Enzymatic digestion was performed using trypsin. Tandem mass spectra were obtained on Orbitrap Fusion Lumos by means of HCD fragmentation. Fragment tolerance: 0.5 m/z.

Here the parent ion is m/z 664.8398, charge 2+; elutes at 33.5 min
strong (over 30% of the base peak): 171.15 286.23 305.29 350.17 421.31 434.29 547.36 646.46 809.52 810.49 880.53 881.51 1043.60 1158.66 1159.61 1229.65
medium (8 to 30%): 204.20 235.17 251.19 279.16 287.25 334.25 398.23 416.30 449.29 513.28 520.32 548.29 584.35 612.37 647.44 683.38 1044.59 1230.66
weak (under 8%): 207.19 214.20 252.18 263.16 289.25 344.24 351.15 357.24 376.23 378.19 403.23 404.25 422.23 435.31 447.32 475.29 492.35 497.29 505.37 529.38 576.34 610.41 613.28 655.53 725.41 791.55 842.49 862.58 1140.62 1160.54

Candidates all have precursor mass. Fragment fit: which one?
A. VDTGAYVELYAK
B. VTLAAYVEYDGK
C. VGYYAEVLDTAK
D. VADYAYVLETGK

D, VADYAYVLETGK. Count the b and y ions that match: 1 for A, 2 for B, 6 for C and 15 for D.

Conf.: 0.99
Peak identities: {"b2": 171.15, "y2": 204.20, "b3": 286.23, "y3": 305.29, "y4-H2O": 416.30, "a4": 421.31, "y4": 434.29, "y4 M+1": 435.31, "b4": 449.29, "a5": 492.35, "y9-H2O++": 513.28, "b5": 520.32, "y5-H2O": 529.38, "y5": 547.36, "y5 M+1": 548.29, "y6": 646.46, "y6 M+1": 647.44, "b6": 683.38, "y7-H2O": 791.55, "y7": 809.52, "y7 M+1": 810.49, "y8-H2O": 862.58, "y8": 880.53, "y8 M+1": 881.51, "y9": 1043.60, "y9 M+1": 1044.59, "y10-H2O": 1140.62, "y10": 1158.66, "y10 M+1": 1159.61, "y11": 1229.65, "y11 M+1": 1230.66}